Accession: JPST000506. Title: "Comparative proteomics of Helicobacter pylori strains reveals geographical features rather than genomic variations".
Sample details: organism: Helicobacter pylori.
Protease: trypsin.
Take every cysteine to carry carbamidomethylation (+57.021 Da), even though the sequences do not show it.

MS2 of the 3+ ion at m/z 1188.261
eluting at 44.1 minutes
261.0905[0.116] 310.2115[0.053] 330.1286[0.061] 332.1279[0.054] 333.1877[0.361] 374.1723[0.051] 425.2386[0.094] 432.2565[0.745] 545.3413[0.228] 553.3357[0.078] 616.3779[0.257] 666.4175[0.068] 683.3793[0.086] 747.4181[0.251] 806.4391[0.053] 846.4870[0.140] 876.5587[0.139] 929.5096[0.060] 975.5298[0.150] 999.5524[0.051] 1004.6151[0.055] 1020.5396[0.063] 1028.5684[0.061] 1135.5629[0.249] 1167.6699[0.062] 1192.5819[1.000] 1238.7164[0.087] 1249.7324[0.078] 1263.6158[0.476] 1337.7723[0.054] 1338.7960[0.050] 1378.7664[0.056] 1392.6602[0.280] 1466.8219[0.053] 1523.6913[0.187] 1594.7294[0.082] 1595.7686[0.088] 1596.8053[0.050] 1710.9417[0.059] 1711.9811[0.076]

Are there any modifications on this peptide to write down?
No, there is none to report.

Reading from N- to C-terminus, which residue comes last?
Arginine, symbol R.

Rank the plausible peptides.
EMLPIVDKPLIQYAVEEAMEAGCEVMAIVTGR
Confidence in the match: 99%

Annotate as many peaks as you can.
261.0905: b2
310.2115: internal PIV
330.1286: internal EEA
332.1279: internal EAM
333.1877: y3
374.1723: b3
425.2386: internal PIVD
432.2565: y4
545.3413: y5
553.3357: internal PIVDK
616.3779: y6
683.3793: b6
747.4181: y7
806.4391: b14++
846.4870: y8
975.5298: y9
1020.5396: b18++
1135.5629: y10
1192.5819: y11
1249.7324: b11
1263.6158: y12
1392.6602: y13
1523.6913: y14
1594.7294: y15
1710.9417: b15

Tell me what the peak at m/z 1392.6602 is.
Assignment for m/z 1392.6602: y13, i.e. the last 13 residues (EAGCEVMAIVTGR), charge 1+.

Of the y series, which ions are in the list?
y3, y4, y5, y6, y7, y8, y9, y10, y11, y12, y13, y14 and y15.